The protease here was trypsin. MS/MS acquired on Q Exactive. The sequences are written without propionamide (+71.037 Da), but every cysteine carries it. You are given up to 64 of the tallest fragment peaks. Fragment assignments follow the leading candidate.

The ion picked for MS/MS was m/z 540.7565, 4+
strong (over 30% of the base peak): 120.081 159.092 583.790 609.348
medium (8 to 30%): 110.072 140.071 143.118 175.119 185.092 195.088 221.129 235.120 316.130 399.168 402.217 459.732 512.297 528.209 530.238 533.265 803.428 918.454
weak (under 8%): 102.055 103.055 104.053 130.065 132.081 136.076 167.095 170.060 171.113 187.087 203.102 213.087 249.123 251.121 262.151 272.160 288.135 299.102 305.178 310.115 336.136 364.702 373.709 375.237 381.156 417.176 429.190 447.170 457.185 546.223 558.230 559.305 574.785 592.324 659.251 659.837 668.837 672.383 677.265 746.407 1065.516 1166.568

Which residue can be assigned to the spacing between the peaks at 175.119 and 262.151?
The step is 87.032; serine (S) has residue mass 87.032 and matches it.

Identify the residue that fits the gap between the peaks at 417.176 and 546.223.
A difference of 129.047 is observed; it matches glutamate (E), residue mass 129.043.

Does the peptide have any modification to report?
No, none to report.

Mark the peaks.
175.119 = y1 +R, 262.151 = y2 +S, 375.237 = y3 +L, 512.297 = y4 +H, 609.348 = y5 +P, 305.178 = y5 2+, 746.407 = y6 +H, 373.709 = y6 2+, 803.428 = y7 +G, 402.217 = y7 2+, 918.454 = y8 +D, 459.732 = y8 2+, 1065.516 = y9 +F, 533.265 = y9 2+, 1166.568 = y10 +T, 583.790 = y10 2+, 668.837 = y12 2+ +GI, 417.176 = b3 +ETW, 546.223 = b4 +E, 677.265 = b5 +M, 592.324 = y5-NH3, 364.702 = y6-H2O 2+, 574.785 = y10-H2O 2+, 659.837 = y12-H2O 2+, 213.087 = b2-H2O, 399.168 = b3-H2O, 528.209 = b4-H2O, 659.251 = b5-H2O, 102.055 = a1, 203.102 = a2, 143.118 = GI-CO internal, 171.113 = GI internal, 195.088 = GH internal, 221.129 = TF-CO internal, 235.120 = HP internal, 249.123 = TF internal, 272.160 = GIT internal, 288.135 = TW internal, 310.115 = DGH internal, 316.130 = WE internal, 336.136 = MFG internal, 447.170 = WEM internal, 457.185 = FDGH internal, 104.053 = Imm-M, 110.072 = Imm-H, 120.081 = Imm-F, 159.092 = Imm-W

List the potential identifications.
ETWEMFGITFDGHPHLSR
Confidence: 99%
Runners-up: n/a

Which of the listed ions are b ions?
b3, b4 and b5.

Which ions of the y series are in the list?
y1, y2, y3, y4, y5, y6, y7, y8, y9, y10 and y12.

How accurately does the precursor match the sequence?
Compared with the calculated m/z (540.7546), the error amounts to +3.4 ppm.